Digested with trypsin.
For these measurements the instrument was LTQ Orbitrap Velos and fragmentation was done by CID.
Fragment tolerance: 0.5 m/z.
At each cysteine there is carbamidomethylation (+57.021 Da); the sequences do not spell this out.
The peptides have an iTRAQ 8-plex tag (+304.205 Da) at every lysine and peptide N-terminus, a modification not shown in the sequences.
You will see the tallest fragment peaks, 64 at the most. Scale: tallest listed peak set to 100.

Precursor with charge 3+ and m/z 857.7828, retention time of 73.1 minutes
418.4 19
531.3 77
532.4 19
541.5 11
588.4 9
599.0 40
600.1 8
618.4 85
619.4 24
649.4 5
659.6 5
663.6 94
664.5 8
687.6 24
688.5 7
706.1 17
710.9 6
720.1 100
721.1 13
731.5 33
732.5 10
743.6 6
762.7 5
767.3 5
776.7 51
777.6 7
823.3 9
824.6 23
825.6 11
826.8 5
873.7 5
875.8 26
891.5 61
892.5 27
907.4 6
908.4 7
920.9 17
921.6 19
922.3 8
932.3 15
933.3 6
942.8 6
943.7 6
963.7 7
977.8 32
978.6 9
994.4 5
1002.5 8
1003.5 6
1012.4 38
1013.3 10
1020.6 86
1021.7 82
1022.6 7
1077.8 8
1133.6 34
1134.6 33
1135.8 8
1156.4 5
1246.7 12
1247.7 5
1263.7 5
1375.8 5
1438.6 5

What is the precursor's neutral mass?
A neutral mass of 2570.327 Da follows from (m/z − 1.00728) × 3.

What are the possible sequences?
- IIGVHQEDELLECLSPATSR: 99%

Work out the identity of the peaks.
531.3: y5, 618.4: y6, 731.5: y7, 891.5: y8, 1020.6: y9, 1133.6: y10, 1246.7: y11, 1375.8: y12, 1077.8: y19(2+), 418.4: b1, 588.4: b3, 687.6: b4, 824.6: b5, 541.5: b7(2+), 599.0: b8(2+), 663.6: b9(2+), 720.1: b10(2+), 776.7: b11(2+), 920.9: b13(2+), 977.8: b14(2+), 1002.5: y9-H2O, 659.6: a4, 532.4: y5 iso1, 619.4: y6 iso1, 732.5: y7 iso1, 825.6: b5 iso1, 892.5: y8 iso1, 1003.5: y9-H2O iso1, 1247.7: y11 iso1

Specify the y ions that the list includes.
y5, y6, y7, y8, y9, y10, y11, y12 and y19.

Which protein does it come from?
Ubiquitin carboxyl-terminal hydrolase 7 (Usp7, Q4VSI4, Rattus norvegicus), residues 950 to 969.

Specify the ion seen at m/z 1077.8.
The identity of the m/z 1077.8 peak is y19(2+): the last 19 residues (IGVHQEDELLECLSPATSR), charge 2+.